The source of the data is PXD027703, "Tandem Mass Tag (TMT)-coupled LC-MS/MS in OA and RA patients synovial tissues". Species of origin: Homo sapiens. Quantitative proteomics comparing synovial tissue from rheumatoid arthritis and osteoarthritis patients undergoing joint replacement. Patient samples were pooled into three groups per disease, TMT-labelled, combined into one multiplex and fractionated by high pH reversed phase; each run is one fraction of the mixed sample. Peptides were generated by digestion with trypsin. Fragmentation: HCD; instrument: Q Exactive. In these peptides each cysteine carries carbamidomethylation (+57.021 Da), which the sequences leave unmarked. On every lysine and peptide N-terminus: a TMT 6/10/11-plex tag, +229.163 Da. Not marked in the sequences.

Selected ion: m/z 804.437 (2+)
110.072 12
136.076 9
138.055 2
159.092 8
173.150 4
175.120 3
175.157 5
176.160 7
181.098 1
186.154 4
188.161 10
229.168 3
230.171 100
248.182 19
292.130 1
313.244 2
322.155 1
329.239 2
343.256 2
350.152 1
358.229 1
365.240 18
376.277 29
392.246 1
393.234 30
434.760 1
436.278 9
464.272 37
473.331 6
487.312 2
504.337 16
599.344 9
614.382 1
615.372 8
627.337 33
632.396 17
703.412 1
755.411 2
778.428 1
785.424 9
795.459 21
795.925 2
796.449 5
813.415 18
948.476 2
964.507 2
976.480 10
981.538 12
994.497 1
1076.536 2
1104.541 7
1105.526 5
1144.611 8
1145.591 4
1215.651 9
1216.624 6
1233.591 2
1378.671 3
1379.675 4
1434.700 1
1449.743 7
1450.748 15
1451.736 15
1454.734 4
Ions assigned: imm. Y (136.076), imm. W (159.092), whole tag (230.171), int. YQ (292.130), int. YW-CO (322.155), int. YW (350.152), a1 (365.240), y1 (376.277), b1 (393.234), a2 (436.278), b2 (464.272), y2-NH3 (487.312), y2 (504.337), a3 (599.344), y3-H2O (614.382), y3-NH3 (615.372), b3 (627.337), y3 (632.396), y4-NH3 (778.428), a4 (785.424), y4 (795.459), parent-NH3^2+ (795.925), b4 (813.415), y5-NH3 (964.507), b5 (976.480), y5 (981.538), b6 (1104.541), y6 (1144.611), y7 (1215.651)
Best hit: YAYWYQQK (confidence 99%)
Formula: C73[13C]8H112N14[15N]2O18
Calculated mass: 1606.8550 Da
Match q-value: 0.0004
Residues the ladder does not order: none